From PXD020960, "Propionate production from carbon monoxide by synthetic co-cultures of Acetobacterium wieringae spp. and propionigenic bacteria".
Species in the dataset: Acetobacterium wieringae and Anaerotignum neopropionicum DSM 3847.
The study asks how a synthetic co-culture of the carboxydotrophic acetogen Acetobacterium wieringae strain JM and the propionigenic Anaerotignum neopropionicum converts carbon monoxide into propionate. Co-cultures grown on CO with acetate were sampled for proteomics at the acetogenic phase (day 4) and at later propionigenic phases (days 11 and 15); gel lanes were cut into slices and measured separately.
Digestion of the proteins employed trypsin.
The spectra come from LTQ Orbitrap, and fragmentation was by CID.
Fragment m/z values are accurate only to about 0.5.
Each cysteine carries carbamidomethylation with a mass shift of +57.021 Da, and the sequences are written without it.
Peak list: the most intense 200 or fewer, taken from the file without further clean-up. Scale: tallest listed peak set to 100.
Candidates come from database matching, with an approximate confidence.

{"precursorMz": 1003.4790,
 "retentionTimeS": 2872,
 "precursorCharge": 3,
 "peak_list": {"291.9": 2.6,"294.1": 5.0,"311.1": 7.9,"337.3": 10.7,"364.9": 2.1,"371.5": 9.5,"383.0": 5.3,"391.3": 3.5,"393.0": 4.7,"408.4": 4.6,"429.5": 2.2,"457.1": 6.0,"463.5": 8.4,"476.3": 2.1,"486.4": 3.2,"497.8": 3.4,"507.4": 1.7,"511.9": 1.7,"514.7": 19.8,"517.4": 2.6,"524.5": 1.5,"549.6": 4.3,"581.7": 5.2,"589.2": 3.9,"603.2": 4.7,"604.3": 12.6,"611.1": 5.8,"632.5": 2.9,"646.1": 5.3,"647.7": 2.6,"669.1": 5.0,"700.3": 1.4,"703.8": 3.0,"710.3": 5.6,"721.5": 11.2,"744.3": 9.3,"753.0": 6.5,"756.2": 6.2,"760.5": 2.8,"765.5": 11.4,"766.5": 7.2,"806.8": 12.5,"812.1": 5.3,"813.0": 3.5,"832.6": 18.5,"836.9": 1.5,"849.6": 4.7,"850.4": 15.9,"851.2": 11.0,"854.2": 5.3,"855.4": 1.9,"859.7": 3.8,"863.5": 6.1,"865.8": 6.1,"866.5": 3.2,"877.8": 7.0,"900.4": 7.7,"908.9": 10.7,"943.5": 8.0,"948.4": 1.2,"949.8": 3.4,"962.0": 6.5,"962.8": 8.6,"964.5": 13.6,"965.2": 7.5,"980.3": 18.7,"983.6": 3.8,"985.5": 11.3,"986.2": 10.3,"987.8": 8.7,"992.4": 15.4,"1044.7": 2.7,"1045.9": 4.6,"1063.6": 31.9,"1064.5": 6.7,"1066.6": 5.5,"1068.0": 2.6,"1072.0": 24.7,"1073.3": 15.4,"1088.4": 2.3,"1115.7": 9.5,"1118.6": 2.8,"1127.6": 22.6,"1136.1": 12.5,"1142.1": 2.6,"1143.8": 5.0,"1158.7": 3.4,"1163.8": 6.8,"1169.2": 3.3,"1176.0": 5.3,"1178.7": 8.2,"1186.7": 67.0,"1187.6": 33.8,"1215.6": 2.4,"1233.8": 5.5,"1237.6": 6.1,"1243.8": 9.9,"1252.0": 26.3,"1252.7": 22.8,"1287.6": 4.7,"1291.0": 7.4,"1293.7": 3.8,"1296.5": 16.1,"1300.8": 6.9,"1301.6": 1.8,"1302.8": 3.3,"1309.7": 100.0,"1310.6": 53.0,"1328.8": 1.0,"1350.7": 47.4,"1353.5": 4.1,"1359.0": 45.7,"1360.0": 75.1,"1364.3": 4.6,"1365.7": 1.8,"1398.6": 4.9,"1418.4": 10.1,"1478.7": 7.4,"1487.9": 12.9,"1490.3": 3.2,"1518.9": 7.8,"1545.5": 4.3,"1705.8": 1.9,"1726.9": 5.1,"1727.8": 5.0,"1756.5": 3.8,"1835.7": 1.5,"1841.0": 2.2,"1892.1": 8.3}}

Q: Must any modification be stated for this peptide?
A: No modifications to list.

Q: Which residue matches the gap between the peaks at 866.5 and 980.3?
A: A difference of 113.8 is observed; it matches asparagine (N), residue mass 114.0.

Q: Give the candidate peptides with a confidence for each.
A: YQVDMTQNTINGIEDEIGKVNEEVNR
Estimated confidence: 99%

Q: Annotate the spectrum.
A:
| m/z | ion |
|---|---|
| 391.3 | b3 |
| 517.4 | y4 |
| 760.5 | y6 |
| 866.5 | b7 |
| 964.5 | y17++ |
| 980.3 | b8 |
| 987.8 | y8 |
| 1044.7 | y9 |
| 1072.0 | y19++ |
| 1136.1 | y20++ |
| 1186.7 | y21++ |
| 1252.0 | y22++ |
| 1309.7 | y23++ |
| 1359.0 | y24++ |
| 1365.7 | b12 |
| 1478.7 | b13 |

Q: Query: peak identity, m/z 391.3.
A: The annotation at m/z 391.3 is b3, which stands for the first 3 residues (YQV), charge 1+.

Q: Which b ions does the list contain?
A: b3, b7, b8, b12 and b13.

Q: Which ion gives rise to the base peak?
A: The peak at m/z 1309.7 is the ion y23++, which here means the last 23 residues (DMTQNTINGIEDEIGKVNEEVNR), charge 2+.